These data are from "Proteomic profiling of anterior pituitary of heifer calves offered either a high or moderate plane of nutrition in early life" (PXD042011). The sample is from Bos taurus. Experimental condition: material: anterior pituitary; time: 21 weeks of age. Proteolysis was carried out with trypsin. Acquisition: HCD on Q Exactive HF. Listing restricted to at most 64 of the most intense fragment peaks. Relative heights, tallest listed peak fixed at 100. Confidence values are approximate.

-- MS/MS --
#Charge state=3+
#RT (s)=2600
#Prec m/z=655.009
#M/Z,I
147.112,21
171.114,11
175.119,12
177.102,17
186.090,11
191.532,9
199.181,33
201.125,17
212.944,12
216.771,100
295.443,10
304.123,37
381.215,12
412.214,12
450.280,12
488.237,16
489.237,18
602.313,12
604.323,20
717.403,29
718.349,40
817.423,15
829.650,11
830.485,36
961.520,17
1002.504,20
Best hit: RGLNYIIMGQVGEDGRGK
Confidence: 90%
Formula: C83H139N27O26S
Calculated mass: 1962.0105 Da
Bond coverage: 7 of 17
Order taken from the database: R1-Y5, G9-Q10, G12-G17
Peak assignments: y1 = 147.112; b5 = 604.323; b6 = 717.403; y7 = 718.349; y8 = 817.423; b7 = 830.485; b8 = 961.520; y10 = 1002.504